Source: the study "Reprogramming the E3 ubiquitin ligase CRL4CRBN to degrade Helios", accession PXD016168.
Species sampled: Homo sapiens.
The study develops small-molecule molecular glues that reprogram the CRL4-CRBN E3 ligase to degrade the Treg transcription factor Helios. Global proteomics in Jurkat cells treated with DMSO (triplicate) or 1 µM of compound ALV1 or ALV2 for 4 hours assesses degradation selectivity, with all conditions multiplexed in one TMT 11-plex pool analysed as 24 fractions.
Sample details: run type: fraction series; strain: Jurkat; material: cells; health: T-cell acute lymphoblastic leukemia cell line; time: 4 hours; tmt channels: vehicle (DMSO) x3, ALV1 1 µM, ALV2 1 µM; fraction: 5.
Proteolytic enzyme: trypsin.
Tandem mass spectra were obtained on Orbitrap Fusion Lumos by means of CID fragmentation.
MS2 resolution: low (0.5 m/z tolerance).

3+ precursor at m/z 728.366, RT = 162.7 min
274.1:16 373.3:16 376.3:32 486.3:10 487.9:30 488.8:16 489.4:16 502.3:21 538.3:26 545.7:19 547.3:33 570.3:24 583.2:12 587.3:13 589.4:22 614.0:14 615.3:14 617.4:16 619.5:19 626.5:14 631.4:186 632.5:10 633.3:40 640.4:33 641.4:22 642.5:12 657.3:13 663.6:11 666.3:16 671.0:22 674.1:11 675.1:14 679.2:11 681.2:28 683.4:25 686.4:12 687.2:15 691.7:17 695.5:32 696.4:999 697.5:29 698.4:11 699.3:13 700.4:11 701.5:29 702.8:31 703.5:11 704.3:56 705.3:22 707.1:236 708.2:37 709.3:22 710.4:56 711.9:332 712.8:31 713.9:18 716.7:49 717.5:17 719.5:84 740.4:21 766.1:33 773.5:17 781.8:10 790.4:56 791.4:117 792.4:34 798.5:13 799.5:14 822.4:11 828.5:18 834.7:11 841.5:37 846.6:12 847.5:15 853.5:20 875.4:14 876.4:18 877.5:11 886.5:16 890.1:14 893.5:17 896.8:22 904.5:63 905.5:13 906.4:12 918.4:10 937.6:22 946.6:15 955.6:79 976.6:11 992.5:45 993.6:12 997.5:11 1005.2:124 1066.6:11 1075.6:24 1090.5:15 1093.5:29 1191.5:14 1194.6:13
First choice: (tmt)-GDNFETVTWLSDSEVVR
Probability: 99%
Modifications: a TMT 6/10/11-plex tag on the N-terminus
Formula: C93[13C]4H148N23[15N]O33
Monoisotopic mass: 2182.0745 Da
Cleavages seen: 10 of 16
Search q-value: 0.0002
Protein: Acyl-coenzyme A thioesterase MBLAC2 (MBLAC2, Q68D91)
Location: 111-127
Organism: Homo sapiens
Ions assigned: 502.3 (y4), 589.4 (y5), 704.3 (y6), 791.4 (y7), 904.5 (y8), 696.4 (y12²⁺), 992.5 (b7), 1093.5 (b8), 547.3 (b8²⁺), 640.4 (b9²⁺), 740.4 (b11²⁺), 841.5 (b13²⁺), 955.6 (b15²⁺), 1005.2 (b16²⁺), 1075.6 (b8-H2O), 538.3 (b8-H2O²⁺), 631.4 (b9-H2O²⁺), 705.3 (y6 isotope), 905.5 (y8 isotope), 993.6 (b7 isotope)